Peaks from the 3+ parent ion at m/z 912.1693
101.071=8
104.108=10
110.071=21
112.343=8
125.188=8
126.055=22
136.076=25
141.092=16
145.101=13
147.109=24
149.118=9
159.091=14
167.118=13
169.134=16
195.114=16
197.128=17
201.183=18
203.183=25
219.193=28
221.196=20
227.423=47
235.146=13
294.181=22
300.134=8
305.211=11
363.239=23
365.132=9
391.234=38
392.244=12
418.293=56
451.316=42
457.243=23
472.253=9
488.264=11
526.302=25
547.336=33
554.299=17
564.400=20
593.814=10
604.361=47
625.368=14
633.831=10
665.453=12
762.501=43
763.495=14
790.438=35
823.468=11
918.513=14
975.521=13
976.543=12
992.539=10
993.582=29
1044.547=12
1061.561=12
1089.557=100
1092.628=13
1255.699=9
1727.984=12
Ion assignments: 451.32: y1 +K(itraq8), 564.40: y2 +L, 665.45: y3 +T, 762.50: y4 +P, 993.58: y7 +GSS, 1255.70: y9 +YV, 823.47: y13²⁺, 418.29: b1 +(itraq8)-L, 547.34: b2 +E, 604.36: b3 +G, 790.44: b4 +W, 918.51: b5 +Q, 975.52: b6 +G, 1089.56: b7 +N, 976.54: y7-NH3, 1061.56: a7, 169.13: int. PV-CO, 197.13: int. PV, 294.18: int. PPV, 391.23: int. PPPV, 457.24: int. PPVY, 101.07: immonium Q, 136.08: immonium Y, 159.09: immonium W, 305.21: cleaved tag
Best match: (itraq8)-LEGWQGNPPPVYVGSSPTLK(itraq8) - confident, 99%
Mods: an iTRAQ 8-plex tag on the N-terminus and an iTRAQ 8-plex tag on K20 | Chemical formula: C112[13C]14H196N30[15N]2O35 | Theoretical neutral mass: 2733.4951 Da | Error: -3.3 ppm | Share of listed intensity explained: 56% | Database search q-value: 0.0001 | Protein match: Polypeptide N-acetylgalactosaminyltransferase (GALNT7, A0A452E387) | Protein positions: 444-463 | Order not fixed by the main ion series: P8-V11, Y12-V13, G14-S16

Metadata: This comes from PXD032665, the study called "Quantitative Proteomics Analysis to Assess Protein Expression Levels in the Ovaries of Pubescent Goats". The sample material stems from Capra hircus. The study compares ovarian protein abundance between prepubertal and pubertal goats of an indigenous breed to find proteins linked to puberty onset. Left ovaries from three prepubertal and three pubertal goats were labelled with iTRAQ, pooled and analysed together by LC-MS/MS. Sample details: strain: Anhui white goat; material: ovary; itraq mix: prepubertal and pubertal ovaries. Digestion enzyme: trypsin. Mass spectrometer used: Q Exactive HF.